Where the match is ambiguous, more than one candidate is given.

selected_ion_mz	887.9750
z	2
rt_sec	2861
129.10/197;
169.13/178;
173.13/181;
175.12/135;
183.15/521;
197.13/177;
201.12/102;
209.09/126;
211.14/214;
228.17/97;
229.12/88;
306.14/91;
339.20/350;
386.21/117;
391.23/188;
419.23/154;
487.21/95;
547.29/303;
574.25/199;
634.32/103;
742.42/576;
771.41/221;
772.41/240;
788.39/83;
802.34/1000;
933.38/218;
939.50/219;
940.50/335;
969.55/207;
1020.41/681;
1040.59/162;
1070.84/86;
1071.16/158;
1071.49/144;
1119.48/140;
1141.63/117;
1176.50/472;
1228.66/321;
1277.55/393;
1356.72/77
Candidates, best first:
1. (-17.03)-QPPIQSTAGAVPVRNEK (0.99)
Modifications: cyclisation to pyroglutamate on the N-terminus
Chemical formula: C77H127N23O25
Calculated mass: 1773.9373 Da
Mass error: -1.1 ppm
Intensity explained: 32%
Bond coverage: 8 of 16
Source protein: Microfibrillar-associated protein 1A (Mfap1a, C0HKD8)
Protein's organism: Mus musculus
Explained peaks: [(129.10, "y1-H2O"), (209.09, "b2"), (306.14, "b3"), (339.20, "int(PIQ)"), (391.23, "a4"), (419.23, "b4"), (547.29, "b5"), (634.32, "b6"), (742.42, "y6"), (788.39, "b8-H2O"), (969.55, "y9"), (1040.59, "y10"), (1141.63, "y11"), (1228.66, "y12"), (1356.72, "y13")]

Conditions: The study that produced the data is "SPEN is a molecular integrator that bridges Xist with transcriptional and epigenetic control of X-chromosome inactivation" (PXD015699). The sample comes from Mus musculus. Conditions of this sample: material: nuclear extract; extract: GFP-trap immunoprecipitate. Protease for the digest: trypsin. Fragmentation by HCD; spectra measured on Q Exactive HF-X.